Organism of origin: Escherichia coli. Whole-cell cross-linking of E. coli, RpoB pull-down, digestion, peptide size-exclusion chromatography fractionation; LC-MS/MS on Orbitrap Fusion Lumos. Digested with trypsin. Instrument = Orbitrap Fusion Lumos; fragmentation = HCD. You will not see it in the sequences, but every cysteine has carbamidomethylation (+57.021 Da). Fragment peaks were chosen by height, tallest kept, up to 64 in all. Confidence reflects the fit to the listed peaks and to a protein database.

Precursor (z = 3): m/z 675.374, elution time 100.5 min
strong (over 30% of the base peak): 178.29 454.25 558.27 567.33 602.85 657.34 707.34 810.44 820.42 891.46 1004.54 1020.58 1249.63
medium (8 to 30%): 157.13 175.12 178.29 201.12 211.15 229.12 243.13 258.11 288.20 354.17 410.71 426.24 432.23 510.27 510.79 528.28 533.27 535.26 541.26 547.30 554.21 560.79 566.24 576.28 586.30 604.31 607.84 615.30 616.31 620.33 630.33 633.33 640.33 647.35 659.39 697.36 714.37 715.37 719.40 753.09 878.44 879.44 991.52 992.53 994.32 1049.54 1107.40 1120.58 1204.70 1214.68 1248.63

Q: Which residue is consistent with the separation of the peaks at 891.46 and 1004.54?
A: The interval measures 113.08 and matches leucine or isoleucine (L/I), residue mass 113.08.

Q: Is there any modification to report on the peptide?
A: None to report.

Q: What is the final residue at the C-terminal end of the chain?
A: R (arginine).

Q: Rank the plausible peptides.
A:
1. DPNTLVGLPLIALCQMLR (highly likely)

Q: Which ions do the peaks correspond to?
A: y1 = 175.12 | y2 = 288.20 | y5++ = 354.17 | y6++ = 410.71 | int(PNTL) = 426.24 | b5 = 541.26 | y4 = 547.30 | y10++ = 607.84 | b6 = 640.33 | b7 = 697.36 | y5 = 707.34 | b8 = 810.44 | y6 = 820.42 | y7 = 891.46 | y8 = 1004.54 | b10 = 1020.58 | b12 = 1204.70 | y10 = 1214.68

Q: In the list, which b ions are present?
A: b5, b6, b7, b8, b10 and b12.